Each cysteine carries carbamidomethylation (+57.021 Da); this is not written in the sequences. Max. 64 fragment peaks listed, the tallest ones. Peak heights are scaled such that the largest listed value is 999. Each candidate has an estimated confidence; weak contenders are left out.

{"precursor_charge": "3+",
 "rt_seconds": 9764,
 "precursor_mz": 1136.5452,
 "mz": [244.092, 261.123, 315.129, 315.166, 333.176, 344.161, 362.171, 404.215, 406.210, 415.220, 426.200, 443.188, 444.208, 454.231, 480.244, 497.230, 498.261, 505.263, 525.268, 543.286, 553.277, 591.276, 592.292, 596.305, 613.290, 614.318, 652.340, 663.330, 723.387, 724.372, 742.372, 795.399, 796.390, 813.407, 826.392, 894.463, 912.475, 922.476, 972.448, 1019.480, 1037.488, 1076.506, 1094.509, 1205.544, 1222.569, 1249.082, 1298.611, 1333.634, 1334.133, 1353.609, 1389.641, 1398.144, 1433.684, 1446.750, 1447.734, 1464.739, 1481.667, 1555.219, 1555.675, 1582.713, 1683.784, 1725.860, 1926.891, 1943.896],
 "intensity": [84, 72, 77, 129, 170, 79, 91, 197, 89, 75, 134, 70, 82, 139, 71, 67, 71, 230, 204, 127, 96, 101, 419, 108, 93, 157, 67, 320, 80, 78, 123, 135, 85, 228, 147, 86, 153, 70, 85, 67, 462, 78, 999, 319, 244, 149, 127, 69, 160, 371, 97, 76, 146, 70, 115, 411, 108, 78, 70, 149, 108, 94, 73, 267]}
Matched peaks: 333.176 y3 +EGK | 404.215 y4 +A | 505.263 y5 +T | 592.292 y6 +S | 663.330 y7 +A | 826.392 y8 +Y | 1037.488 y10 +PN | 1094.509 y11 +G | 1222.569 y12 +Q | 1353.609 y13 +M | 1481.667 y14 +Q | 1582.713 y15 +T | 1683.784 y16 +T | 1943.896 y18 +PY | 972.448 y18++ | 1333.634 y24++ | 415.220 b4 | 543.286 b6 +GA | 614.318 b7 +A | 742.372 b8 +Q | 813.407 b9 +A | 912.475 b10 +V | 1464.739 b14 | 315.166 y3-H2O | 1019.480 y10-H2O | 1076.506 y11-H2O | 1205.544 y12-NH3 | 454.231 b5-H2O | 525.268 b6-H2O | 596.305 b7-H2O | 724.372 b8-H2O | 795.399 b9-H2O | 796.390 b9-NH3 | 894.463 b10-H2O | 1446.750 b14-H2O | 1447.734 b14-NH3 | 244.092 DGA internal | 261.123 PY internal | 315.129 DGAA internal | 344.161 PYT-H2O internal | 362.171 PYT internal | 406.210 YNK internal | 553.277 YNKF internal | 591.276 PYTTQ internal | 1334.133 y24++ M+1
Peptide call: SLVDGAAQAVYNKFPYTTQMQGPNYASTAEGK - 0.99
Modified residues: none | Chemical formula: C150H227N39O50S | Theoretical neutral mass: 3406.6140 Da | Error: -0.1 ppm | Matched intensity: 83% | Backbone bonds with an ion: 20 of 31 | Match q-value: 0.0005 | Measured neutral mass: 3406.614 Da | Order not shown by the fragments: S1-D4, G5-A6, Y11-F14, P15-Y16, P23-N24, E30-K32

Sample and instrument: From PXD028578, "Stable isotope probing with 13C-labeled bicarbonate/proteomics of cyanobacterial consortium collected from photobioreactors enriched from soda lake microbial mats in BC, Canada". The sample analysed here came from Phormidium sp. OSCR. Cell pellets lysed in SDT buffer with bead beating and heating; FASP tryptic digestion; nanoLC on 50 cm PepMap C18 column, 260 min gradient, Q Exactive Plus Orbitrap; 13C/12C of peptides by Calis-p. Conditions of this sample: material: cell pellet; treatment: 13C-bicarbonate (2% 13C); setting: stirred photobioreactor, 16:8 h light:dark. Digestion of the proteins employed trypsin. Peptide fragmentation: HCD.